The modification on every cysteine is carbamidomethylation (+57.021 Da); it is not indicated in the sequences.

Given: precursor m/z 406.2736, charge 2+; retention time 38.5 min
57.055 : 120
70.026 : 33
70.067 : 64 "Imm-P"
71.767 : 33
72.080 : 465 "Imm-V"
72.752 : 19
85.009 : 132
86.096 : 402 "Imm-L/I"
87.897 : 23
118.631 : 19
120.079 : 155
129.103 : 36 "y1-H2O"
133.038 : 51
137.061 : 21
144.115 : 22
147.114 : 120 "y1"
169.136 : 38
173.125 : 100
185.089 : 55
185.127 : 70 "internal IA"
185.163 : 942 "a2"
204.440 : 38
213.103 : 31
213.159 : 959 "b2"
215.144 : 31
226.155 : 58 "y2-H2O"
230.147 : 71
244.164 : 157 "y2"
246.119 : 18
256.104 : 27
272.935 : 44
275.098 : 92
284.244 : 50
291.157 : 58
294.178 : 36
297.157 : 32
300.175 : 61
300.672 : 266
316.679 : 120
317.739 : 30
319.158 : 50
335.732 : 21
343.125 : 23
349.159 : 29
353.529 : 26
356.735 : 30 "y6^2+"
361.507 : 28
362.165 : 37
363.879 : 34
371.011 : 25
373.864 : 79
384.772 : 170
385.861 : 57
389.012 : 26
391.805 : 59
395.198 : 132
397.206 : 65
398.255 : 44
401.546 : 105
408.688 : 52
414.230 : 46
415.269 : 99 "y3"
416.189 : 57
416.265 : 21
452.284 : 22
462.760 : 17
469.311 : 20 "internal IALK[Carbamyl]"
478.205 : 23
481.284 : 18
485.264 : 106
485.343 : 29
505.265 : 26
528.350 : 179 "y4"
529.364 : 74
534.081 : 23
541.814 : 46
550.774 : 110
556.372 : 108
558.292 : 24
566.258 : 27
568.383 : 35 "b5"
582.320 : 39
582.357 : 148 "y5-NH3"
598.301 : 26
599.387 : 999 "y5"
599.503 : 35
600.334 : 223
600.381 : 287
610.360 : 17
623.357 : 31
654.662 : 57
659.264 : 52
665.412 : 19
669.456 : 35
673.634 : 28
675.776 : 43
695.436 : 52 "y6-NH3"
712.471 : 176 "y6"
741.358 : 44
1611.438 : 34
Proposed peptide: VIALK[Carbamyl]PK
Assignment confidence: 0.70
Other candidates: VLALK[Carbamyl]PK (0.20)
Leucine and isoleucine cannot be told apart here.
Precursor neutral mass: 810.533 Da

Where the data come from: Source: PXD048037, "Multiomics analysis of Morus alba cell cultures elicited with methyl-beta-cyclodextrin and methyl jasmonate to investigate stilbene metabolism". Species sampled: Morus alba. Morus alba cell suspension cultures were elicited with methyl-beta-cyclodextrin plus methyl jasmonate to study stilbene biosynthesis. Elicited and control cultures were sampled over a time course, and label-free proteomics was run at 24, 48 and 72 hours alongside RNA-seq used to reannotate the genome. Conditions of this sample: material: suspension culture cells; extract: total protein, phenol extraction, tryptic digest. Digestion enzyme: trypsin. The spectra come from 6550 iFunnel Q-TOF LC/MS, and fragmentation was by CID.